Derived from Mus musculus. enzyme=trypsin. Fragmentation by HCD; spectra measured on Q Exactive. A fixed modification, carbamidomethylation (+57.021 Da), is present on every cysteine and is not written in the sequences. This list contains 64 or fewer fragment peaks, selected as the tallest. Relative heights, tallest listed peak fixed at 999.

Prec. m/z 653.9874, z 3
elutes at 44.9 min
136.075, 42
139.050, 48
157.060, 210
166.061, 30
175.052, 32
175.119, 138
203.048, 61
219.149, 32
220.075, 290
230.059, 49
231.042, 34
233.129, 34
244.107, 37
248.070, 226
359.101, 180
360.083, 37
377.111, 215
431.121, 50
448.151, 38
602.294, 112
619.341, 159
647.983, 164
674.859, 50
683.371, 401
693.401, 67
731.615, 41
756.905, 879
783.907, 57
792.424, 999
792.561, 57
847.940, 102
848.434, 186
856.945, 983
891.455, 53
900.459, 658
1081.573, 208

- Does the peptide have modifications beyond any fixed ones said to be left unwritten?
  Yes, the following: a diglycine remnant of ubiquitin on K13.

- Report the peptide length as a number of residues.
  14 residues long.

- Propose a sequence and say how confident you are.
  CSEAFQRPYQYLK[+114.0429]R
Estimated probability: 99%
Other contenders: none

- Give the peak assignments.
  175.119: y1, 693.401: y4, 1081.573: y7, 619.341: y8++, 683.371: y9++, 756.905: y10++, 792.424: y11++, 856.945: y12++, 900.459: y13++, 248.070: b2, 377.111: b3, 448.151: b4, 674.859: y9-NH3++, 783.907: y11-NH3++, 847.940: y12-H2O++, 848.434: y12-NH3++, 891.455: y13-H2O++, 230.059: b2-H2O, 359.101: b3-H2O, 220.075: a2, 647.983: p-H2O+++, 136.075: imm(Y)